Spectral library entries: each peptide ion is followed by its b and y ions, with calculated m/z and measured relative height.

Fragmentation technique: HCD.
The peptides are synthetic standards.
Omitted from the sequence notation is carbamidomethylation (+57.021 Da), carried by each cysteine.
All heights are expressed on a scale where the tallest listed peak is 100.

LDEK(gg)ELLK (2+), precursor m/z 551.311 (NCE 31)
(147.113 : 51) <y1>
(229.118 : 41) <b2>
(260.197 : 26) <y2>
(373.281 : 10) <y3>
(437.256 : 6) <y6^2>
(502.324 : 18) <y4>
(729.341 : 11) <b5>
(744.461 : 28) <y5>
(842.425 : 18) <b6>
(873.504 : 50) <y6>
(955.509 : 9) <b7>
(988.531 : 100) <y7>

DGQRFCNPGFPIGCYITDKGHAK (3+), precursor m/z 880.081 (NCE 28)
(147.113 : 7) <y1>
(218.150 : 11) <y2>
(412.230 : 11) <y4>
(435.246 : 4) <y8^2>
(439.682 : 7) <b7^2>
(488.209 : 4) <b8^2>
(516.719 : 43) <b9^2>
(540.325 : 18) <y5>
(590.254 : 29) <b10^2>
(596.793 : 7) <y10^2>
(625.303 : 18) <y11^2>
(638.780 : 14) <b11^2>
(655.352 : 7) <y6>
(681.845 : 4) <y12^2>
(730.372 : 100) <y13^2>
(756.400 : 21) <y7>
(764.314 : 7) <b6>
(803.906 : 11) <y14^2>
(869.484 : 18) <y8>
(878.357 : 46) <b7>
(880.943 : 11) <y16^2>
(1032.432 : 32) <b9>
(1179.500 : 71) <b10>
(1192.578 : 7) <y10>
(1249.599 : 25) <y11>
(1362.683 : 4) <y12>
(1459.736 : 14) <y13>

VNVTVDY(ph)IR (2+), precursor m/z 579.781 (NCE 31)
(175.119 : 7) <y1>
(214.119 : 99) <b2>
(288.203 : 3) <y2>
(313.187 : 11) <b3>
(373.168 : 1) <y5^2>
(414.235 : 5) <b4>
(423.691 : 1) <y6^2>
(531.233 : 14) <y3>
(646.260 : 39) <y4>
(745.328 : 56) <y5>
(846.376 : 100) <y6>
(945.444 : 43) <y7>
(1059.487 : 7) <y8>

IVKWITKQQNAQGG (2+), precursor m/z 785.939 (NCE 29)
(133.061 : 5) <y2>
(213.160 : 39) <b2>
(261.119 : 43) <y3>
(332.156 : 9) <y4>
(341.255 : 29) <b3>
(446.199 : 11) <y5>
(527.334 : 89) <b4>
(574.258 : 16) <y6>
(620.364 : 12) <b10^2>
(640.418 : 41) <b5>
(655.883 : 25) <b11^2>
(679.862 : 100) <y12^2>
(719.912 : 46) <b12^2>
(729.397 : 16) <y13^2>
(741.466 : 18) <b6>
(748.423 : 14) <b13^2>
(830.411 : 36) <y8>
(869.561 : 12) <b7>
(931.459 : 93) <y9>
(997.619 : 18) <b8>
(1044.543 : 80) <y10>
(1125.678 : 14) <b9>
(1230.623 : 95) <y11>
(1239.721 : 14) <b10>
(1310.758 : 30) <b11>
(1358.718 : 23) <y12>

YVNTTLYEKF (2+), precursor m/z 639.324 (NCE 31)
(263.139 : 43) <b2>
(294.181 : 30) <y2>
(377.182 : 10) <b3>
(423.224 : 15) <y3>
(586.287 : 30) <y4>
(699.371 : 14) <y5>
(800.419 : 21) <y6>
(901.467 : 17) <y7>
(1015.509 : 100) <y8>
(1114.578 : 17) <y9>

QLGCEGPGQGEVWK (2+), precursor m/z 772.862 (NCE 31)
(147.113 : 27) <y1>
(242.150 : 28) <b2>
(299.171 : 33) <b3>
(333.192 : 58) <y2>
(432.261 : 19) <y3>
(450.732 : 6) <y8^2>
(459.202 : 4) <b4>
(479.243 : 3) <y9^2>
(561.303 : 6) <y4>
(588.245 : 5) <b5>
(618.325 : 40) <y5>
(623.780 : 2) <y11^2>
(652.290 : 3) <y12^2>
(708.832 : 5) <y13^2>
(746.383 : 9) <y6>
(799.340 : 2) <b8>
(803.405 : 14) <y7>
(900.457 : 66) <y8>
(927.399 : 2) <b9>
(957.479 : 100) <y9>
(1086.521 : 31) <y10>
(1212.531 : 6) <b12>
(1246.552 : 12) <y11>
(1303.574 : 60) <y12>
(1398.611 : 2) <b13>
(1416.658 : 2) <y13>

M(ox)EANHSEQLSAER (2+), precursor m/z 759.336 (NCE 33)
(175.119 : 29) <y1>
(277.085 : 21) <b2>
(304.162 : 7) <y2>
(348.122 : 21) <b3>
(375.199 : 11) <y3>
(462.165 : 11) <b4>
(462.231 : 29) <y4>
(528.757 : 32) <y9^2>
(575.315 : 18) <y5>
(585.779 : 18) <y10^2>
(599.224 : 18) <b5>
(621.297 : 46) <y11^2>
(685.818 : 11) <y12^2>
(703.373 : 25) <y6>
(815.299 : 7) <b7>
(832.416 : 36) <y7>
(919.448 : 100) <y8>
(943.357 : 7) <b8>
(1056.507 : 46) <y9>
(1170.550 : 25) <y10>
(1241.587 : 18) <y11>

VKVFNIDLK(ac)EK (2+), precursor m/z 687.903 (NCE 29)
(147.113 : 6) <y1>
(228.171 : 50) <b2>
(276.155 : 6) <y2>
(327.239 : 28) <b3>
(446.261 : 13) <y3>
(474.307 : 5) <b4>
(559.345 : 19) <y4>
(574.322 : 1) <y9^2>
(588.350 : 2) <b5>
(638.369 : 50) <y10^2>
(674.372 : 26) <y5>
(701.434 : 5) <b6>
(787.456 : 17) <y6>
(816.461 : 5) <b7>
(901.499 : 35) <y7>
(929.545 : 2) <b8>
(1048.567 : 93) <y8>
(1099.651 : 5) <b9>
(1147.636 : 100) <y9>
(1228.694 : 4) <b10>
(1275.731 : 2) <y10>

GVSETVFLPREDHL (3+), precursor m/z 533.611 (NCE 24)
(132.102 : 2) <y1>
(157.097 : 26) <b2>
(244.129 : 5) <b3>
(269.161 : 2) <y2>
(383.696 : 2) <y6^2>
(384.188 : 2) <y3>
(440.238 : 4) <y7^2>
(513.772 : 15) <y8^2>
(563.306 : 12) <y9^2>
(613.830 : 37) <y10^2>
(665.836 : 1) <b12^2>
(669.331 : 4) <y5>
(678.351 : 13) <y11^2>
(721.867 : 100) <y12^2>
(766.384 : 12) <y6>
(879.468 : 4) <y7>
(1026.537 : 7) <y8>
(1125.605 : 1) <y9>

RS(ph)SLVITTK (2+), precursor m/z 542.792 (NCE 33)
(147.113 : 75) <y1>
(248.160 : 94) <y2>
(324.107 : 15) <b2>
(349.208 : 65) <y3>
(419.215 : 9) <b7^2>
(462.292 : 24) <y4>
(524.223 : 25) <b4>
(561.361 : 5) <y5>
(623.291 : 100) <b5>
(736.375 : 58) <b6>
(761.477 : 7) <y7>
(938.471 : 5) <b8>

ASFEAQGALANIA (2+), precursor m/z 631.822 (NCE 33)
(159.076 : 11) <b2>
(203.139 : 66) <y2>
(306.145 : 14) <b3>
(317.182 : 13) <y3>
(388.219 : 8) <y4>
(435.187 : 55) <b4>
(506.225 : 32) <b5>
(634.283 : 35) <b6>
(691.305 : 38) <b7>
(762.342 : 100) <b8>
(875.426 : 64) <b9>
(946.463 : 50) <b10>
(1060.506 : 24) <b11>

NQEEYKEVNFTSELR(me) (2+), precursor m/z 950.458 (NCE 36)
(189.135 : 34) <y1>
(243.109 : 62) <b2>
(302.219 : 14) <y2>
(372.151 : 27) <b3>
(501.194 : 23) <b4>
(518.293 : 9) <y4>
(618.833 : 8) <y10^2>
(766.409 : 12) <y6>
(880.452 : 73) <y7>
(921.395 : 10) <b7>
(979.521 : 79) <y8>
(1108.563 : 100) <y9>
(1236.658 : 70) <y10>
(1399.722 : 51) <y11>
(1528.764 : 26) <y12>

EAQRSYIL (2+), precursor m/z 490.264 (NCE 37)
(132.102 : 63) <y1>
(201.087 : 3) <b2>
(245.186 : 14) <y2>
(485.247 : 21) <b4>
(572.279 : 52) <b5>
(651.382 : 11) <y5>
(735.342 : 100) <b6>
(779.441 : 21) <y6>
(848.426 : 15) <b7>
(850.478 : 8) <y7>